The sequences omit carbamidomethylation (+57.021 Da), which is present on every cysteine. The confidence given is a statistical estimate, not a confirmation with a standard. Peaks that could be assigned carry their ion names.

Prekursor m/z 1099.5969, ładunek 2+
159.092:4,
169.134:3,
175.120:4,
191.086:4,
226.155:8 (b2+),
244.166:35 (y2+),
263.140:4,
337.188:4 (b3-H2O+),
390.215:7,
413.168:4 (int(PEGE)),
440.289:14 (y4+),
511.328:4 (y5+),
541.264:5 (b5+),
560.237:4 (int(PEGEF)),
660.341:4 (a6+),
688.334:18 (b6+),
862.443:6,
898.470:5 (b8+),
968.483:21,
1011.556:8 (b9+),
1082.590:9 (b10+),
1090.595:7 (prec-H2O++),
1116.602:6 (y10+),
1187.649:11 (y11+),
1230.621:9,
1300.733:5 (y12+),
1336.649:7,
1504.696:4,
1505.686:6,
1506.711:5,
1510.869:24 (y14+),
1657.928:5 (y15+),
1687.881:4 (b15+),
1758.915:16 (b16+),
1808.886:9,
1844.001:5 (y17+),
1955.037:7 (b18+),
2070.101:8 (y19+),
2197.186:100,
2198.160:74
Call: KPEGEFPLLATQTQFAPVPK
Probability: 99%
Monoisotopic mass: 2197.1783 Da
Cleavages seen: 11 of 19
Protein match: Glutathione-binding protein GsiB (gsiB, A0ABY3Z012)
Residues whose order the peaks leave open: G4-E5, P7-L8, T11-F15, P17-V18, P19-K20

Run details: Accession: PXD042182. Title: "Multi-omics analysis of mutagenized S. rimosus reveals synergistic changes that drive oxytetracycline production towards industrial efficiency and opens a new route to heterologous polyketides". Derived from Streptomyces rimosus subsp. rimosus. Conditions of this sample: material: cells. The peptides result from digestion with trypsin. MS/MS acquired on Q Exactive HF. Processing: isotope clusters collapsed and converted to charge 1; other peaks left as measured.